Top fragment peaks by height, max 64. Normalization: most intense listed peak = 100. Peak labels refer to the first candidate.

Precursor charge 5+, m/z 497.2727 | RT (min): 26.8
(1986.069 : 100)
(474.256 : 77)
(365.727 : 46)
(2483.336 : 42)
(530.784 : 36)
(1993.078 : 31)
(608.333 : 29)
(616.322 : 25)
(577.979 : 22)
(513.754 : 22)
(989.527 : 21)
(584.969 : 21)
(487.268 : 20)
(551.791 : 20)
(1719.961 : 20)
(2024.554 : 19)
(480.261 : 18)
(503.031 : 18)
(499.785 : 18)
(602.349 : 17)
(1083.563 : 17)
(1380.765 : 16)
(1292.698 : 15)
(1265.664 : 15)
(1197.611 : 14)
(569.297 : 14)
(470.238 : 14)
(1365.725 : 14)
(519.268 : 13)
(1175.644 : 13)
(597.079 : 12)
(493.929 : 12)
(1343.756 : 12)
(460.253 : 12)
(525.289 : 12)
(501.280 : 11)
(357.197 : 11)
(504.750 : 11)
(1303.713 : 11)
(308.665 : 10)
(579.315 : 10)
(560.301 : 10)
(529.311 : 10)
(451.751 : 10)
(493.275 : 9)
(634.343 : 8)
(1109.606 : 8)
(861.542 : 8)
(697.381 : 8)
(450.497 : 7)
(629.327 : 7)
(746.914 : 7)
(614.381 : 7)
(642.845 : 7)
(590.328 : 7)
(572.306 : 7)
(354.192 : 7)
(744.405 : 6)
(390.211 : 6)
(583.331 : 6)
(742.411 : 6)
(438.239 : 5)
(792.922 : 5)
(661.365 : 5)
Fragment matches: {"b5^2": 308.665, "y6^2": 365.727, "y8^2": 451.751, "b8^2": 470.238, "y4": 474.256, "y9^2": 487.268, "b9-H2O^2": 504.750, "b9^2": 513.754, "internal AYRQ": 519.268, "y10^2": 551.791, "b16^3": 584.969, "y5": 602.349, "y11^2": 608.333, "b5": 616.322, "b11^2": 634.343, "y18-NH3^2": 989.527, "y12": 1343.756, "b12": 1380.765}
Possible identities:
  PAYRQPPESLKLEAGDKKPETK (0.99)
Theoretical neutral mass: 2481.3227 Da; Matched intensity: 37%; Backbone bonds with an ion: 11 of 21; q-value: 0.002; From protein: NADH dehydrogenase [ubiquinone] iron-sulfur protein 3, mitochondrial (Cadr_000014632, A0A5N4DL89); Position in protein: 242-263; Observed mass: 2481.327 Da; Residues whose order the peaks leave open: P1-Q5, P6-E8, G15-D16, P19-K22

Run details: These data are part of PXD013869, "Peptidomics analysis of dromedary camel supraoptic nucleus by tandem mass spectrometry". The sample was prepared from Camelus dromedarius. Supraoptic nucleus extracted in aqueous 2,5-dihydroxybenzoic acid; extracts pooled by season, fractionated on C18 HPLC (HFBA) every 2 min; selected fractions analysed by nano-LC (PepMap C18, formic acid/acetonitrile) MS/MS on Bruker Impact HD with CaptiveSpray. Recorded for this sample: run type: fraction series; material: supraoptic nucleus; setting: winter; extract: aqueous 2,5-dihydroxybenzoic acid extract, C18 HPLC fraction. Protease treatment was omitted before the peptides were measured. Source instrument: impact HD.